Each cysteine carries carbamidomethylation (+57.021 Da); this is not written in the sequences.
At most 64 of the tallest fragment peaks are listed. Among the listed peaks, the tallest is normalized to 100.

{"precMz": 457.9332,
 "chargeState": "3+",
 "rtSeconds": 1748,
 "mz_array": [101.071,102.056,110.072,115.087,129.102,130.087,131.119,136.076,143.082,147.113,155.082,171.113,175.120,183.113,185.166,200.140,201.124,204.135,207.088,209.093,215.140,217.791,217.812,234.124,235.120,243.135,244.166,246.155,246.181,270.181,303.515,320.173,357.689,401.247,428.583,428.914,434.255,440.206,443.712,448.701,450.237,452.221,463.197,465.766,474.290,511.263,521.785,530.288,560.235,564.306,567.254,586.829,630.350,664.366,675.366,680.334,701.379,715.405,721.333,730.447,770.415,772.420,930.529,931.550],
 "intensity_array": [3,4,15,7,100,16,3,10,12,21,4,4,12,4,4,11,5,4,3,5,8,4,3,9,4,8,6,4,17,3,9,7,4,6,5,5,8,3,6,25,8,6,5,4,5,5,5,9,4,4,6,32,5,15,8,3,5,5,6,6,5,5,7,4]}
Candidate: AKLEEAGAKVEVK
Estimated confidence: 99%
Competing matches: n/a
Modified residues: none | Elemental formula: C60H106N16O20 | Calculated mass: 1370.7769 Da | Precursor mass error: +0.6 ppm | Intensity explained: 45% | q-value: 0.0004
Matched peaks: 147.113 [y1+] | 246.181 [y2+] | 474.290 [y4+] | 730.447 [y7+] | 401.247 [y8++] | 930.529 [y9+] | 465.766 [y9++] | 530.288 [y10++] | 586.829 [y11++] | 434.255 [y12+++] | 200.140 [b2+] | 770.415 [b8+] | 129.102 [y1-H2O+] | 130.087 [y1-NH3+] | 183.113 [b2-NH3+] | 102.056 [Imm-E]

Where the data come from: Origin (species): Cohnella sp. Recorded for this sample: strain: 56 VKM B-36720; genome: JAZDQE000000000; material: culture supernatant (secretome); extract: in-gel tryptic digest. The peptides come from proteins digested with trypsin. These are HCD spectra acquired on Q Exactive HF.